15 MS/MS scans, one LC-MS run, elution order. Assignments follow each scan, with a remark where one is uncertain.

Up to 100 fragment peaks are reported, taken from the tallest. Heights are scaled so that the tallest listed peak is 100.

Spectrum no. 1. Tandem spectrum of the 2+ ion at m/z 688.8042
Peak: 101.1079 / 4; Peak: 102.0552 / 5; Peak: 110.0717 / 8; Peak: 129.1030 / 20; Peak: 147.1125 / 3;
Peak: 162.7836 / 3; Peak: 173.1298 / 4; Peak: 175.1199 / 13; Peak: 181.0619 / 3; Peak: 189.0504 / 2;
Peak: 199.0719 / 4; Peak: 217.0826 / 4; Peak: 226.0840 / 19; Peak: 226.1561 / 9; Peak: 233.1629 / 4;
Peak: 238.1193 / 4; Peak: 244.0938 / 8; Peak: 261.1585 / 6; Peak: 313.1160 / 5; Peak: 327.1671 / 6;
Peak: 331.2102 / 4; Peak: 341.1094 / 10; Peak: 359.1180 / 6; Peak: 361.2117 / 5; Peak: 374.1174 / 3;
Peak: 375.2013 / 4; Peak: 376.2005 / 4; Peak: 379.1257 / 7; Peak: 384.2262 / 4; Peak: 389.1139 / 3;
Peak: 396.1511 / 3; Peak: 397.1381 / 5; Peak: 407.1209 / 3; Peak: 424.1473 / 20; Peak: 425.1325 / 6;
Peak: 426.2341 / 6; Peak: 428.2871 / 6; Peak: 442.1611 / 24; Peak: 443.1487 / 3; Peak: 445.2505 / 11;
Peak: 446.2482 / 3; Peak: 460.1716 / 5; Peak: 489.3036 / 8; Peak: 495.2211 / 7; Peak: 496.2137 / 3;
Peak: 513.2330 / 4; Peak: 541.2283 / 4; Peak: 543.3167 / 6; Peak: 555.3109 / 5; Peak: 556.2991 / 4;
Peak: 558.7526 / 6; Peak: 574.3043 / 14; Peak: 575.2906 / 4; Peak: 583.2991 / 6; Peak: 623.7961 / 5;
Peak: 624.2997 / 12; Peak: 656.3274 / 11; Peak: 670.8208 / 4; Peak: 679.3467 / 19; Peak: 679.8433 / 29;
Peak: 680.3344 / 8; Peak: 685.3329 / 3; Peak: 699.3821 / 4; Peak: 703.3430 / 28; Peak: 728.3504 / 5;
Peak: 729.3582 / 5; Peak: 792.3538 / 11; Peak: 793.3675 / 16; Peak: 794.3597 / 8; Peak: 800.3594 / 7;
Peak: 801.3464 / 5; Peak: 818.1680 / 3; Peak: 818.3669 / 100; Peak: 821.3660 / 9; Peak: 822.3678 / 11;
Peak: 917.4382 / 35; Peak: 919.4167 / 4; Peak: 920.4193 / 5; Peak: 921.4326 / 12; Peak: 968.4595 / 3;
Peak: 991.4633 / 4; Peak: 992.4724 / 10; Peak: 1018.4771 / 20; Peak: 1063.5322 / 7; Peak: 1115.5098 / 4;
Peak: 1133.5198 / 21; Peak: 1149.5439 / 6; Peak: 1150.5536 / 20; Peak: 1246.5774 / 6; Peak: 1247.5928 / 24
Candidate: none found

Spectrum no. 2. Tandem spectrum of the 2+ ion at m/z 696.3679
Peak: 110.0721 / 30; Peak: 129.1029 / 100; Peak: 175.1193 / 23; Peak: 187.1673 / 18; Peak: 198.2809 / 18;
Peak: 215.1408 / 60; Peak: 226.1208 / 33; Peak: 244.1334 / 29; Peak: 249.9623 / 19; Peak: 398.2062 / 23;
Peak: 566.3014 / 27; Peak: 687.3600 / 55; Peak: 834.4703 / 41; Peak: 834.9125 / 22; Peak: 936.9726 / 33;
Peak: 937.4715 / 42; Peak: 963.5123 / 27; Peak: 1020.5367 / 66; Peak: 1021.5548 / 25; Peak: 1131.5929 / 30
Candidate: DKQGETPDFKVK, 90%
Theoretical neutral mass: 1390.7092 Da; Precursor mass error: +8.6 ppm; Share of listed intensity explained: 49%
Marked peaks: 129.1029 is y1-H2O; 226.1208 is b2-H2O; 244.1334 is b2; 687.3600 is precursor-H2O^2; 834.4703 is y7; 963.5123 is y8; 1020.5367 is y9

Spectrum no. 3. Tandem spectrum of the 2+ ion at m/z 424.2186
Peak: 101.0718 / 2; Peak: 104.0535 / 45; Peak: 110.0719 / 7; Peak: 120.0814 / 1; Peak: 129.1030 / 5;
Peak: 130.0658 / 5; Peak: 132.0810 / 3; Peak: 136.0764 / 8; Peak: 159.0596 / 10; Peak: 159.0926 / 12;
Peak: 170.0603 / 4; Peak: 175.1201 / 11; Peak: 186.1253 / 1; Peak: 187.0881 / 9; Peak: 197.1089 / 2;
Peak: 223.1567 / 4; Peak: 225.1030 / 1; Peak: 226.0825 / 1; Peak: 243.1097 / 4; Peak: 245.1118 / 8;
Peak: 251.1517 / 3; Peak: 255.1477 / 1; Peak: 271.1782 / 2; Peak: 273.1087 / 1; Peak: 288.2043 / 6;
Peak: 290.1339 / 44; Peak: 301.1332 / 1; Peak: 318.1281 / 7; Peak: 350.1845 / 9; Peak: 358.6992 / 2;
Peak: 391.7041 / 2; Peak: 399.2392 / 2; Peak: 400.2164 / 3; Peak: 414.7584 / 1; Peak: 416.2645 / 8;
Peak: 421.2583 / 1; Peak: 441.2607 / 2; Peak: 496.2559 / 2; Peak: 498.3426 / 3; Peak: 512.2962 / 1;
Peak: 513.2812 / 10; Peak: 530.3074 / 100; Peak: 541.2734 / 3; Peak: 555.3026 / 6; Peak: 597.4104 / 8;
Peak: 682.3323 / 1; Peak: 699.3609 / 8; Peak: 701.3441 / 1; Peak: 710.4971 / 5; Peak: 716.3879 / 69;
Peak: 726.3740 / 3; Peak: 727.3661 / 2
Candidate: no confident match

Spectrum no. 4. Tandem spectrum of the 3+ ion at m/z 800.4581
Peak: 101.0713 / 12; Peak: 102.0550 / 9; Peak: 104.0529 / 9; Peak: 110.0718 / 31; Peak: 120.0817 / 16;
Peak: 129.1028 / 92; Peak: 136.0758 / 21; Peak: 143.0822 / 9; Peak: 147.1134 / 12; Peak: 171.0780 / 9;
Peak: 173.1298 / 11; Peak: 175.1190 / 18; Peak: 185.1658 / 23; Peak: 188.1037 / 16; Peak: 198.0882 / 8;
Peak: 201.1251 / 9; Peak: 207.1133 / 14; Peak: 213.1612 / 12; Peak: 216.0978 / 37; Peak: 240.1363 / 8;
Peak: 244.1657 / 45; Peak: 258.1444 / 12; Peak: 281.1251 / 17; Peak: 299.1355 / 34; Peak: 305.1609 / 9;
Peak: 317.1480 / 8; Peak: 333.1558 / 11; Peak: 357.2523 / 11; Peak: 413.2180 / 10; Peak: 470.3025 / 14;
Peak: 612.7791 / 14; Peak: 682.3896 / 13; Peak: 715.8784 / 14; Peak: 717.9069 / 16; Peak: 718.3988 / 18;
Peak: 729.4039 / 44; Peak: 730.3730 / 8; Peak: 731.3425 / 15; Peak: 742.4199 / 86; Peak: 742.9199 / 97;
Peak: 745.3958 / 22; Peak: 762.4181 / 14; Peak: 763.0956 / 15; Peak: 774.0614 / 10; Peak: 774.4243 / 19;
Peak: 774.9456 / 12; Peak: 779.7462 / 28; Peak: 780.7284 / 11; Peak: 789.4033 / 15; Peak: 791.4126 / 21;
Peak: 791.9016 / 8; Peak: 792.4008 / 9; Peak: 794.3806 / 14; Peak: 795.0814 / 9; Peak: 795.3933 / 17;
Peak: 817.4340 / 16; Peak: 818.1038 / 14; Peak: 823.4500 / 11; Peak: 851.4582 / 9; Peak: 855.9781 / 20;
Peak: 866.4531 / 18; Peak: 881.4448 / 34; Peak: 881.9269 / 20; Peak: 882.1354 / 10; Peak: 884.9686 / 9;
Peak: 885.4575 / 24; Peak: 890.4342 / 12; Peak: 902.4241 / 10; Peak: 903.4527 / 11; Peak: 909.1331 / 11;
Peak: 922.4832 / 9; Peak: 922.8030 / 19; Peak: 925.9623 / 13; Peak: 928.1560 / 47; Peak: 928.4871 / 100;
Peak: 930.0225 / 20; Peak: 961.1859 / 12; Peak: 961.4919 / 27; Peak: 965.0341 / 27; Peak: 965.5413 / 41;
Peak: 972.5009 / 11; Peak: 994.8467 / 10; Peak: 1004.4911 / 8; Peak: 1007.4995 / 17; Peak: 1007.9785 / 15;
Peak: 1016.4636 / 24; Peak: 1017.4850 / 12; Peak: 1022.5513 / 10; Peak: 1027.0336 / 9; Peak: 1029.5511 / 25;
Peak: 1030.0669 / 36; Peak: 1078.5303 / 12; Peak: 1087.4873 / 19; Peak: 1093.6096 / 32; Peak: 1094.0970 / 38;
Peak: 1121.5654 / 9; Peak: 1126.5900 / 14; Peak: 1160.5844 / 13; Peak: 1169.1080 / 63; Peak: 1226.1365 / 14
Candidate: none found

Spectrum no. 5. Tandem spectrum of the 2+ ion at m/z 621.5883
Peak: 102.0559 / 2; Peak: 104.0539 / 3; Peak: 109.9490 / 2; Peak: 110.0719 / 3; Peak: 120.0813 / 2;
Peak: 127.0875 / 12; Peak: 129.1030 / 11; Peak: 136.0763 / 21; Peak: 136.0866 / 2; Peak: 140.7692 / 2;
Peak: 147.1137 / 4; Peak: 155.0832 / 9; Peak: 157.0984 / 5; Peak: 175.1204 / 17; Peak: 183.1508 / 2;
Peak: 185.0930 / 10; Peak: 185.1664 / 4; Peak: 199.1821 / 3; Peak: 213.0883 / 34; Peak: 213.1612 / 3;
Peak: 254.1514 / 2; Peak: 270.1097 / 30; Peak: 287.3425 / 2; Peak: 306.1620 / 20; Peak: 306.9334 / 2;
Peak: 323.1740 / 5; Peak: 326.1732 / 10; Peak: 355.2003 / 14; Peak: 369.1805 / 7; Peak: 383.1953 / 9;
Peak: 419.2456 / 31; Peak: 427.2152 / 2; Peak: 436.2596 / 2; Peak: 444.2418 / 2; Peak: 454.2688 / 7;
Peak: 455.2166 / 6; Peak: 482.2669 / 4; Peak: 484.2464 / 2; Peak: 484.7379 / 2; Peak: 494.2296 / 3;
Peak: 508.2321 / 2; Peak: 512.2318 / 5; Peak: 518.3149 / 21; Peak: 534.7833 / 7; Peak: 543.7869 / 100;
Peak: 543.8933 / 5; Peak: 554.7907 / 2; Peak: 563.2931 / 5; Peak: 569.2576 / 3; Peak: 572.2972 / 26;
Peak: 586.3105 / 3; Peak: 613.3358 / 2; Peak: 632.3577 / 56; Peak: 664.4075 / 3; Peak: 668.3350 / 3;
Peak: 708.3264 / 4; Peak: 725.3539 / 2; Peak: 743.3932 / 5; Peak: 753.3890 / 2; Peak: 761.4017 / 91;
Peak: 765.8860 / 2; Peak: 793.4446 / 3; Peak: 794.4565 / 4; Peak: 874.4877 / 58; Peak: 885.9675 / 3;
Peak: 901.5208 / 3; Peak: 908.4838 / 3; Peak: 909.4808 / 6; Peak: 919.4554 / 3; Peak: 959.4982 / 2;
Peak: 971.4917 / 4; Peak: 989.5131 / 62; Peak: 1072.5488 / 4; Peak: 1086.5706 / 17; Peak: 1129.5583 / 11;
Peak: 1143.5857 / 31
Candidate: none found
Seems to contain ions of: VGPDLENVIMR (2+), giving 157.0984 is b2; 175.1204 is y1; 254.1514 is b3; 306.1620 is y2; 419.2456 is y3; 518.3149 is y4; 632.3577 is y5; 761.4017 is y6; 874.4877 is y7; 989.5131 is y8; 1143.5857 is y10

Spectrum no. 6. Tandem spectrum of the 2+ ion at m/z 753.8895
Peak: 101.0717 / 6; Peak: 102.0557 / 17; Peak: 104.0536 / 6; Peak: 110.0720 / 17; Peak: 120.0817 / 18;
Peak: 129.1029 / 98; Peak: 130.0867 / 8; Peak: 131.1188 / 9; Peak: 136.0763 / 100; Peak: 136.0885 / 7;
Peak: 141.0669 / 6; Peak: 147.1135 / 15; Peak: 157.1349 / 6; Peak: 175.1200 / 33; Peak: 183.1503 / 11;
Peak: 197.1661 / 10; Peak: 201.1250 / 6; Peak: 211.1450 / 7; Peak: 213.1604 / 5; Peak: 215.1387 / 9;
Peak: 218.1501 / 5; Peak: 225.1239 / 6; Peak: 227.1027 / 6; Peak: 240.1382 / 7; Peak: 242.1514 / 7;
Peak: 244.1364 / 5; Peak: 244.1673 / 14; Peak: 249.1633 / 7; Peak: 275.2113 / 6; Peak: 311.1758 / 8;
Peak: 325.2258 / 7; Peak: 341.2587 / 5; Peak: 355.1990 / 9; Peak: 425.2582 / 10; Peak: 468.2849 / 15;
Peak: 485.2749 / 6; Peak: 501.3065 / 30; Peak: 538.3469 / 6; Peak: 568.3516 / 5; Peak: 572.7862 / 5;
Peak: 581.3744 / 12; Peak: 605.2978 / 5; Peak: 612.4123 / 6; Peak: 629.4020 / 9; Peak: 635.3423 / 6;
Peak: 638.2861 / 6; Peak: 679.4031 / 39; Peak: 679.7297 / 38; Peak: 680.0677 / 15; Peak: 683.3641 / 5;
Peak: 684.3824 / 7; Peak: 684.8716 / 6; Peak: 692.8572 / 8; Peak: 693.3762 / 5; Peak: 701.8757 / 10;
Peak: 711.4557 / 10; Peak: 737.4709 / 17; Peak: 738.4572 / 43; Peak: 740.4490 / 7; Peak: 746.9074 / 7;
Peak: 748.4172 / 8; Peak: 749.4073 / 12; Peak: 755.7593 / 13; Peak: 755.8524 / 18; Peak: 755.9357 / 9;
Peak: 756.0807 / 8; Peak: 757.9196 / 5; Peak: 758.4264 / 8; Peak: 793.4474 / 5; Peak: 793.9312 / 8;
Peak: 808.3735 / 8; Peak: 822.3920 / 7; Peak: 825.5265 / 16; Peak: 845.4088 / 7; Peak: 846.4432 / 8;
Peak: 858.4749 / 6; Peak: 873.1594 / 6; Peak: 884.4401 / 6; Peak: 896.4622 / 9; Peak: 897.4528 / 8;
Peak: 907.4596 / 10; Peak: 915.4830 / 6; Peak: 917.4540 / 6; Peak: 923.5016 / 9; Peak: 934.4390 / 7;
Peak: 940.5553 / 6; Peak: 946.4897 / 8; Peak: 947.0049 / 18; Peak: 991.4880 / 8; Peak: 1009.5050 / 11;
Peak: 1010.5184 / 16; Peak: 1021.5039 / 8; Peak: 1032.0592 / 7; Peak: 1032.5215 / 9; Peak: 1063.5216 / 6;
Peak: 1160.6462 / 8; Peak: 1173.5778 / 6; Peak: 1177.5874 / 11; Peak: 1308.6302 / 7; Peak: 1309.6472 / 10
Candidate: unassigned

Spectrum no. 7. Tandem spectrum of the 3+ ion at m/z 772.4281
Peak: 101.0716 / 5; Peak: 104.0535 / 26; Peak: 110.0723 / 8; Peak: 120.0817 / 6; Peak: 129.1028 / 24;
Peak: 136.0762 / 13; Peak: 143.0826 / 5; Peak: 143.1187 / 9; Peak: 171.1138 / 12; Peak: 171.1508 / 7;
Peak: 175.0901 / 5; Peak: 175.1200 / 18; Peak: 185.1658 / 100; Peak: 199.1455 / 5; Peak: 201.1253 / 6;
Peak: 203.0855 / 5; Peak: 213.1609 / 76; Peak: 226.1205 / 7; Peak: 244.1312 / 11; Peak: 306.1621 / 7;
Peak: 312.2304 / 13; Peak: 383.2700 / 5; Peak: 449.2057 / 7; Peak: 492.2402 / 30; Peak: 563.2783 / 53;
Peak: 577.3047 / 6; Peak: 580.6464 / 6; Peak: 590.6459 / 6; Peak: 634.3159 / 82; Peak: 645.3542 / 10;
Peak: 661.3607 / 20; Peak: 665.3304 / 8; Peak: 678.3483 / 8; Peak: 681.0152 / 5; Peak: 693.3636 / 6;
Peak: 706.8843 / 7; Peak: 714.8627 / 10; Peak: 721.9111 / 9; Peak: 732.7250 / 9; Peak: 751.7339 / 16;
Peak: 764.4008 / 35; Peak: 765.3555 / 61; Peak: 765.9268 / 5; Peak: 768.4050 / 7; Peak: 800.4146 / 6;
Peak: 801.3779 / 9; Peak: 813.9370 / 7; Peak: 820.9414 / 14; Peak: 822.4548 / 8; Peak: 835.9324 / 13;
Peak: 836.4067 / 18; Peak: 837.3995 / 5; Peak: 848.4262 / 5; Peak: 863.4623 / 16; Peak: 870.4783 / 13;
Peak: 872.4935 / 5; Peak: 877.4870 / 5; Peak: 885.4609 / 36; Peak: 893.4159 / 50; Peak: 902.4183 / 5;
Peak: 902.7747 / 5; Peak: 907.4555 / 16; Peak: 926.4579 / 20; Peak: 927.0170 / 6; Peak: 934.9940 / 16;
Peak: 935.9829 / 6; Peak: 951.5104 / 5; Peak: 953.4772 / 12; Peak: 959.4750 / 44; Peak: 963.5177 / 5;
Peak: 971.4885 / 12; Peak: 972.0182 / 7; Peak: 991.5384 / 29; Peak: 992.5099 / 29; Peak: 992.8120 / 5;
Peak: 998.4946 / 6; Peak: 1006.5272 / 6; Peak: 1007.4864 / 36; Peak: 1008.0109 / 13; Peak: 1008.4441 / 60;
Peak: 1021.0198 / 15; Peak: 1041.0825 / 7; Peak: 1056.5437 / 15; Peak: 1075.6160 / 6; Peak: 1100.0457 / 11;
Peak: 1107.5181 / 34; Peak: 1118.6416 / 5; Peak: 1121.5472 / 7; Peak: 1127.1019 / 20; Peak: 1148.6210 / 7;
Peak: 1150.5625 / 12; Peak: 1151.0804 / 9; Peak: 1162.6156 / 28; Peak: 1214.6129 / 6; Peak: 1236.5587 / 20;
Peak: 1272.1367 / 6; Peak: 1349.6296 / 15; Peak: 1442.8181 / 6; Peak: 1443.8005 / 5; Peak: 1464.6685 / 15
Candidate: none found
Seems to contain ions of: IVVAYDKTGKPITTHDLEVDGAMAAWMR (4+), giving 175.1200 is y1; 213.1609 is b2; 306.1621 is y2; 312.2304 is b3; 492.2402 is y3; 563.2783 is y4; 634.3159 is y5; 765.3555 is y6; 893.4159 is y8; 1008.4441 is y9; 1075.6160 is b10; 1349.6296 is y12; 1464.6685 is y13

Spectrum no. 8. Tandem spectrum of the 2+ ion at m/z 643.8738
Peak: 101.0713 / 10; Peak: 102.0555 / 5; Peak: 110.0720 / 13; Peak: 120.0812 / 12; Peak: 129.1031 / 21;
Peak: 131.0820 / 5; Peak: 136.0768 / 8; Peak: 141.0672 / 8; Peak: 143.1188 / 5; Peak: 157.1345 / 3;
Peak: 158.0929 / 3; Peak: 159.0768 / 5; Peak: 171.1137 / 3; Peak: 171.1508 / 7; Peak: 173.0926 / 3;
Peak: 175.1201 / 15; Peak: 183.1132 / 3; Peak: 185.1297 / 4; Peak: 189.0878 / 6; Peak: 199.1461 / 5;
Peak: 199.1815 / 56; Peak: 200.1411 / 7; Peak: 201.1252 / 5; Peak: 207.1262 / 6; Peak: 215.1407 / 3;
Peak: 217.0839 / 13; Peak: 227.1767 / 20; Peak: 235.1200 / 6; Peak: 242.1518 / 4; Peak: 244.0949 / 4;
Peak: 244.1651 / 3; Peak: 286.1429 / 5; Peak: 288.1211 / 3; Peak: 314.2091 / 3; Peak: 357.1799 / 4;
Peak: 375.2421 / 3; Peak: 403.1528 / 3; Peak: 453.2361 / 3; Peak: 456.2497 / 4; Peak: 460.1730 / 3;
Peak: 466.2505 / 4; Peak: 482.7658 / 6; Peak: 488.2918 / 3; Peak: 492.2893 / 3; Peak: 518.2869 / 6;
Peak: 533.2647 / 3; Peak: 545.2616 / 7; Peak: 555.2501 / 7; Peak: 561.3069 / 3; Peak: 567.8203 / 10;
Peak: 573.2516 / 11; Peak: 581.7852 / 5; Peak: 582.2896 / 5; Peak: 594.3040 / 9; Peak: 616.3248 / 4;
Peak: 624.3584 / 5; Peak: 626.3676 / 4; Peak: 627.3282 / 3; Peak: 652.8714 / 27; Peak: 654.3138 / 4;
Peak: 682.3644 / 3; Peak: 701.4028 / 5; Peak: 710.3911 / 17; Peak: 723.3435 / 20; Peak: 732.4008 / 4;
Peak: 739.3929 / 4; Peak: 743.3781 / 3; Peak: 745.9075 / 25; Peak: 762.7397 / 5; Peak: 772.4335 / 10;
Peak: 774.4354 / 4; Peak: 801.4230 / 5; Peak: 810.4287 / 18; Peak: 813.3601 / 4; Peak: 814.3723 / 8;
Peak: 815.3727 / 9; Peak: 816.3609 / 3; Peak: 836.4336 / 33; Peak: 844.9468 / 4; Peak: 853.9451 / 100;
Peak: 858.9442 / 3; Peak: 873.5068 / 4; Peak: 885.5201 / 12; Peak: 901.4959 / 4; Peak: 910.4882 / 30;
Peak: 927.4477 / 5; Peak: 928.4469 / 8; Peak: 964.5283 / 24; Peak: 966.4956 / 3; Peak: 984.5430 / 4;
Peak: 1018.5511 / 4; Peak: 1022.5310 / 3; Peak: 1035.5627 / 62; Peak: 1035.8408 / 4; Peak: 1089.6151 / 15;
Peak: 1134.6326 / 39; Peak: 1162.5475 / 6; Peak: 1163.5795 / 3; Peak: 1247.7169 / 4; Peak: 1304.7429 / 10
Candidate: no reliable match

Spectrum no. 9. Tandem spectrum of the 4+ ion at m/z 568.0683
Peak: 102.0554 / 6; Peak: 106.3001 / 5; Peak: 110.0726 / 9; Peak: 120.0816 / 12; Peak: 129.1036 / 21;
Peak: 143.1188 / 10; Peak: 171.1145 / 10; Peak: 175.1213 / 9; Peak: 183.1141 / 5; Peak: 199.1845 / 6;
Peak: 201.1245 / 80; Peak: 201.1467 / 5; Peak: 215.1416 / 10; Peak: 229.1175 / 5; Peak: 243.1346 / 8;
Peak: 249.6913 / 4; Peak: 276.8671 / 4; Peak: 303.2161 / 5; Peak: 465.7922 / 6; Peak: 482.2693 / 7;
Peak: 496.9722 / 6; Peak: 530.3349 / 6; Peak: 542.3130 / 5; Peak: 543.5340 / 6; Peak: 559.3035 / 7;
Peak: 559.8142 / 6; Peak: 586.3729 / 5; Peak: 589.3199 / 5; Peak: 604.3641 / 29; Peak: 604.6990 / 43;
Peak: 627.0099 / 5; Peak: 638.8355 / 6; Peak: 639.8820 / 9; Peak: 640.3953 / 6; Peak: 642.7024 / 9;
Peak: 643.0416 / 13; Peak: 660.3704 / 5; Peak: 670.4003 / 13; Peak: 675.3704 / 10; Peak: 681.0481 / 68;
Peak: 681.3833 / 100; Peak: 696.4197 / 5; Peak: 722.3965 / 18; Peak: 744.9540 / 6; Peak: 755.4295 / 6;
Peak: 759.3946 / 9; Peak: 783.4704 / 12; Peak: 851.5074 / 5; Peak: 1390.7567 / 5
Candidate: no reliable match

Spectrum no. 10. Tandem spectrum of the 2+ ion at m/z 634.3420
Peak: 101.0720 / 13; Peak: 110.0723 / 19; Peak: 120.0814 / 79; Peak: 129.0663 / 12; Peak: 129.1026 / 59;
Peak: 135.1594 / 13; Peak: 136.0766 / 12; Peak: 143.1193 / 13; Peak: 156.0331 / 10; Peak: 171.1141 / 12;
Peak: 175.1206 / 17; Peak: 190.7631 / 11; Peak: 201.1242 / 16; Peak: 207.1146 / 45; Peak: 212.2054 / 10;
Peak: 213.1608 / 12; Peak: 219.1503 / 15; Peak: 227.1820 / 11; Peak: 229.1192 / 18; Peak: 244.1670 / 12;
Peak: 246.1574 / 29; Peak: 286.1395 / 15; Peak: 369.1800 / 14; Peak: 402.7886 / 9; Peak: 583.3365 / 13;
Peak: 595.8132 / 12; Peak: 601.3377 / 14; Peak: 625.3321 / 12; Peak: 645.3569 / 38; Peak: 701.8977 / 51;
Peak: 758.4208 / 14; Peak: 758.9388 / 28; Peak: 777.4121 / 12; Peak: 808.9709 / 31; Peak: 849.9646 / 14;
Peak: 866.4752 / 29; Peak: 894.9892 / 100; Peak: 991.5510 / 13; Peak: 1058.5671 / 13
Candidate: not identified

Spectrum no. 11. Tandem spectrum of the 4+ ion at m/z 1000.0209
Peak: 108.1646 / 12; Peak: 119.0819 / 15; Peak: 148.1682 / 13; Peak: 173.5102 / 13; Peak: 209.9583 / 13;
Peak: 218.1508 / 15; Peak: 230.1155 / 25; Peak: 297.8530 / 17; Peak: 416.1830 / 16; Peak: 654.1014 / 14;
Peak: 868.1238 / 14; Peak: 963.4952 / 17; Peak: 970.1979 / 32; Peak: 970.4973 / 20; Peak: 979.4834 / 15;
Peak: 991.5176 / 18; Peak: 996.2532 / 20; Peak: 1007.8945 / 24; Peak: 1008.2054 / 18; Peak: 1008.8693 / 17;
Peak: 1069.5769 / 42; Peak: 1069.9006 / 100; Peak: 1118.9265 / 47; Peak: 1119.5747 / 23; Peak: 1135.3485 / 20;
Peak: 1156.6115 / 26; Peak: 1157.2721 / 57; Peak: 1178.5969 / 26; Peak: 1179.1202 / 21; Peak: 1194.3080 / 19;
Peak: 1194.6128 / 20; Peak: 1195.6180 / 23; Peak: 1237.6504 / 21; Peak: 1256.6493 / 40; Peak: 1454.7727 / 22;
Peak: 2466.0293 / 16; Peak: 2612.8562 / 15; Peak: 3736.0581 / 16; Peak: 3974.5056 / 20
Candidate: no peptide assigned

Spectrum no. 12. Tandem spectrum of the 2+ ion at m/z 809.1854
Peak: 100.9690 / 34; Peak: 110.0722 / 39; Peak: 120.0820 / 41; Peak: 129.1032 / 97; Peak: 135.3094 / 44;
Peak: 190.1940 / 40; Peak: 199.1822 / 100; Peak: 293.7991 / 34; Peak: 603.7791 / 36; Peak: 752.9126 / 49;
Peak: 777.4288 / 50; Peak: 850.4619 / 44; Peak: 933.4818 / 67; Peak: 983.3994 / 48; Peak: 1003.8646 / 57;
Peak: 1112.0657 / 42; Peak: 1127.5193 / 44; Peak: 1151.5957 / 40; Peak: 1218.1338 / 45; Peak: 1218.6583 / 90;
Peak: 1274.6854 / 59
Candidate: none found

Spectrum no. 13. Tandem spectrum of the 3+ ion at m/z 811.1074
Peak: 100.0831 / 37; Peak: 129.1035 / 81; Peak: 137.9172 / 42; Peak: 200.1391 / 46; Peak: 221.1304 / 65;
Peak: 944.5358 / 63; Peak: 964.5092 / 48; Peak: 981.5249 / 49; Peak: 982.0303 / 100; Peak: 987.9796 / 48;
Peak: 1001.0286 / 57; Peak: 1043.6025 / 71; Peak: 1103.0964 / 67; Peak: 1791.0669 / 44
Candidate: unknown

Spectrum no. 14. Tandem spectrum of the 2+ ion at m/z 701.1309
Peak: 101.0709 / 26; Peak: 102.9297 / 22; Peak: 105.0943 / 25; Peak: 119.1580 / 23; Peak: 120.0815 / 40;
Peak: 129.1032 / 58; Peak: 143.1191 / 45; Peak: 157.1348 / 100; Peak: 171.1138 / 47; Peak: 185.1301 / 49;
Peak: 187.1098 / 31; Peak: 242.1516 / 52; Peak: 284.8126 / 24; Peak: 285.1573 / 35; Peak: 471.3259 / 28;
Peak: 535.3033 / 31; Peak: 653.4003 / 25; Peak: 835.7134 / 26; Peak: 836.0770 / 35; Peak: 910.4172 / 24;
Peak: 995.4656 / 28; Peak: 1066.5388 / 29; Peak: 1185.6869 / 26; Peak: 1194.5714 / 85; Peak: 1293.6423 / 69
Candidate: not identified

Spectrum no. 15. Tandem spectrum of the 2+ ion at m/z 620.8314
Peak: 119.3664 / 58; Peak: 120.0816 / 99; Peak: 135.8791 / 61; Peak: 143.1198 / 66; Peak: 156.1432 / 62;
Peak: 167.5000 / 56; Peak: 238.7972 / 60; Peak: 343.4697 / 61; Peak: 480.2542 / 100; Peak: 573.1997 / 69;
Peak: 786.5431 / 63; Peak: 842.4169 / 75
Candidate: not identified

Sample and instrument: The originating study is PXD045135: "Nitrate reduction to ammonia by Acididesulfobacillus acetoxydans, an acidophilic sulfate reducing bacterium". Organism(s): Acididesulfobacillus acetoxydans. Sample details: strain: DSM 29876; material: cells; medium: anoxic basal medium with glycerol and yeast extract; time: mid-exponential phase; treatment: nitrate as electron acceptor (20 mM nitrate). Protease for the digest: trypsin. Precursors were fragmented using HCD; instrument: Orbitrap Exploris 480.